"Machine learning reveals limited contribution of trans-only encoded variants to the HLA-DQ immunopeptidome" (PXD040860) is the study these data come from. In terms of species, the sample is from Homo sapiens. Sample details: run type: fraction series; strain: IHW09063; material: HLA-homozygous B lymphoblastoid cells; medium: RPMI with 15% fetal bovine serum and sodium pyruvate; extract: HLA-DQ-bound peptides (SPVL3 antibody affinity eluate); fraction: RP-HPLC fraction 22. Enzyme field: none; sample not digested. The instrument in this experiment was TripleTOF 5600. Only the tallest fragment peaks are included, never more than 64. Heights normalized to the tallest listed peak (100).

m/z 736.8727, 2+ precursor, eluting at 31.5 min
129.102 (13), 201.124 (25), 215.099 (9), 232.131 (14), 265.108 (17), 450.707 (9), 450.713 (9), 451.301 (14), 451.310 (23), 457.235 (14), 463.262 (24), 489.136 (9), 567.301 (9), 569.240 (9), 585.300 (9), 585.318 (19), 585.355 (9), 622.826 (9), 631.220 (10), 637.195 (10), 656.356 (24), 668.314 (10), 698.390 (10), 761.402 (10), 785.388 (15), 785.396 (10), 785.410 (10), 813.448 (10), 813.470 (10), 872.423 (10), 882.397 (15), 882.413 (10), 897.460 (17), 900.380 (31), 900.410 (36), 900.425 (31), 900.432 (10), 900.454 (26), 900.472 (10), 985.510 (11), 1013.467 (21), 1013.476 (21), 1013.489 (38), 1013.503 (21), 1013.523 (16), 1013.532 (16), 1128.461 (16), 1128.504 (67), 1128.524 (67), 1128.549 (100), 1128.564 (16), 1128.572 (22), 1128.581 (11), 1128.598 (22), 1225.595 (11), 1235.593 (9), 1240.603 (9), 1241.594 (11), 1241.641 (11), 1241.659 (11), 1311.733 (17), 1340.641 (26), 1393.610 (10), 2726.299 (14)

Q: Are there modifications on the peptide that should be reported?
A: No.

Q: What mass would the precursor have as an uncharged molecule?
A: Evaluating 2 × (m/z − 1.00728) gives 1471.731 Da.

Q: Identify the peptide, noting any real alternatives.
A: DIPKMLDAEDIVN
Confidence: confident
Runners-up: none

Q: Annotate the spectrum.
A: {"a_2": 201.124, "y_2-NH3": 215.099, "y_2": 232.131, "b_5-H2O": 567.301, "b_5": 585.300, "y_11^2": 622.826, "b_6": 698.390, "b_7": 813.448, "a_9": 985.510, "b_9": 1013.503, "b_10": 1128.524, "b_11": 1241.594, "b_12": 1340.641}

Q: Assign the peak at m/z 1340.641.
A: m/z 1340.641 corresponds to b_12, i.e. the first 12 residues (DIPKMLDAEDIV), charge 1+.

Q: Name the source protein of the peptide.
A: Alpha-actinin-2 (ACTN2, P35609), residues 224 to 236 (not unique: other genes encoding it, 2).